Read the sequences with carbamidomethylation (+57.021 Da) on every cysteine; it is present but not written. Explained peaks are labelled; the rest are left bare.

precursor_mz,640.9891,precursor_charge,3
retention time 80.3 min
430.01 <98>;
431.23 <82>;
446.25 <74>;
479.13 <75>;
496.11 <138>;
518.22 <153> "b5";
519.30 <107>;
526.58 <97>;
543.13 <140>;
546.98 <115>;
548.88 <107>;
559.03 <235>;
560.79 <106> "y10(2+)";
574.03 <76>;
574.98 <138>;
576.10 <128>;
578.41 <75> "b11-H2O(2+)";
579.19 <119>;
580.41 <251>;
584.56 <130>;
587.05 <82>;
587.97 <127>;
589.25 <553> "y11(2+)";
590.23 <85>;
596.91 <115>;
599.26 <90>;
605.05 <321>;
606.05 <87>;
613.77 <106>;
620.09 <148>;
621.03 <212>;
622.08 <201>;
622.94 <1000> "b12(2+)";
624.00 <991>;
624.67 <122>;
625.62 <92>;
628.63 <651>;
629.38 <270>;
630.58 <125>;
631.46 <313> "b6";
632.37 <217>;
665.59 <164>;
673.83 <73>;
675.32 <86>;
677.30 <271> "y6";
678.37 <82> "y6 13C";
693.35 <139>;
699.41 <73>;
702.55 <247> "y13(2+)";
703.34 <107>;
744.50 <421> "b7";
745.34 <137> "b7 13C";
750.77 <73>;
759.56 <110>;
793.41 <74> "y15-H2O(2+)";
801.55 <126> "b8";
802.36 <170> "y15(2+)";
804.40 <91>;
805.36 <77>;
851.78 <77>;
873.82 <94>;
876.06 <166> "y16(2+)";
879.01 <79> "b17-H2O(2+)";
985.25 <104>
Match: GLFSLILGEENATDDAQK
P(correct): 99%
Alternatives: n/a
PTMs: none
Monoisotopic mass: 1919.9476 Da
Explained intensity: 35%
Bonds covered: 7 of 17
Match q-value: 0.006
Residues whose order the peaks leave open: G1-L2, S4-L5, E9-A12, T13-K18

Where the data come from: Protein digestion was performed with trypsin. Note that fragmentation was by CID. Fragment masses are of low resolution, good to about 0.5 m/z.